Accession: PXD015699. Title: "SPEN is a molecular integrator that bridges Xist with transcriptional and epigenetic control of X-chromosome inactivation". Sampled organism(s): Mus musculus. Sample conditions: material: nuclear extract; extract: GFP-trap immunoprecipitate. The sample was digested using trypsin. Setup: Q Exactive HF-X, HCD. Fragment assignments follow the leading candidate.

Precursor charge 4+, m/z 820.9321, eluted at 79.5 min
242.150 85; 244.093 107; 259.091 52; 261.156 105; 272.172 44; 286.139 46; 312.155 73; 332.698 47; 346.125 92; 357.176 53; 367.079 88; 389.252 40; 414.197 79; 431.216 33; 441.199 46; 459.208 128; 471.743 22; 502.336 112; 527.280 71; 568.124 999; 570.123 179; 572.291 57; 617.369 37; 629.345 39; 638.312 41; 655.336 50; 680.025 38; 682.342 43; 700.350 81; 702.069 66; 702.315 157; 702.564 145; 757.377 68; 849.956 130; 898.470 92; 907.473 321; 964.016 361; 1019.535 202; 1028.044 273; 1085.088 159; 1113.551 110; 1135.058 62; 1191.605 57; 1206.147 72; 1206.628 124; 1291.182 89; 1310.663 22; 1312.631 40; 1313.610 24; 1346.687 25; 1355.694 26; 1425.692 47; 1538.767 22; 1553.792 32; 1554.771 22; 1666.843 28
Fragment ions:
- 261.156: y2
- 389.252: y3
- 502.336: y4
- 617.369: y5
- 629.345: y10++
- 849.956: y14++
- 907.473: y15++
- 964.016: y16++
- 1028.044: y17++
- 1206.147: y20++
- 1291.182: y22++
- 459.208: b4
- 572.291: b5
- 700.350: b6
- 757.377: b7
- 1113.551: b10
- 898.470: y15-H2O++
- 1019.535: y17-NH3++
- 1346.687: y23-NH3++
- 312.155: b3-H2O
- 441.199: b4-H2O
- 682.342: b6-H2O
- 431.216: a4
- 242.150: internal LQ
- 244.093: internal DQ
- 259.091: internal EE
- 286.139: internal GLD
- 346.125: internal SEE
- 357.176: internal LDQ
- 414.197: internal QGLD
Likeliest peptide: LSEELQGLDQLQLDNDVLRQQVEDLKNK
Estimated probability: 99%
Formula: C139H234N40O51 | Monoisotopic mass: 3279.6947 Da | Error: +1.4 ppm | Explained intensity: 54% | Organism: Mus musculus